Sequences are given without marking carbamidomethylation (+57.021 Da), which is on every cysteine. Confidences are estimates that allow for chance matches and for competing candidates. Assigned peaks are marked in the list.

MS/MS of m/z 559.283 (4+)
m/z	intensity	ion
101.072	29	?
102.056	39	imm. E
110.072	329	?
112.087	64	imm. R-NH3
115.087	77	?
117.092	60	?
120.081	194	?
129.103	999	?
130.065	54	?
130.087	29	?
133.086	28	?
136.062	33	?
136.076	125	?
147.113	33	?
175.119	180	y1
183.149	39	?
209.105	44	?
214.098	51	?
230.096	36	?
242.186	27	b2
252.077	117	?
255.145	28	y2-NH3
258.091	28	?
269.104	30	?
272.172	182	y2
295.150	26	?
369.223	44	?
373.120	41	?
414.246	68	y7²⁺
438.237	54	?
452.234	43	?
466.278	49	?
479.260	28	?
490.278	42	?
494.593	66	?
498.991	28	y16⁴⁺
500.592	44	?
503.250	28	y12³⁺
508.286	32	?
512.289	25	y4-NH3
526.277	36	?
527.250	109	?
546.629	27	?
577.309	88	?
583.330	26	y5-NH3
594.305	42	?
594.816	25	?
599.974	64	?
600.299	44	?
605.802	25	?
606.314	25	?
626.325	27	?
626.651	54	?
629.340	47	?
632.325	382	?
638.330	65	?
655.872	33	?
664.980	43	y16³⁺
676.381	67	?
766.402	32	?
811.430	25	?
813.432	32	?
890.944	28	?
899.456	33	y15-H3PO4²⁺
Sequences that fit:
  LKPCDLVRS[Phospho]EENLATRPR - 0.90
Elemental formula: C90H157N30O32PS; Calculated mass: 2233.1039 Da; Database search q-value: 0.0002; Species: Neurospora crassa; Observed mass: 2233.103 Da

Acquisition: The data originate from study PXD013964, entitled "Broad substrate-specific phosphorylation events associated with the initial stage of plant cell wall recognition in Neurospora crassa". Organism of origin: Neurospora crassa. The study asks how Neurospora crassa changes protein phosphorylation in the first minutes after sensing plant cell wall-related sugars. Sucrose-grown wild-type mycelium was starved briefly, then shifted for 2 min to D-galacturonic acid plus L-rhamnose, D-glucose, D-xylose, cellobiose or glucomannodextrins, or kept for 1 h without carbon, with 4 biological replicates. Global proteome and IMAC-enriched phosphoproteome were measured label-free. The proteins were cleaved with trypsin. Measurements were performed with Q Exactive as the instrument.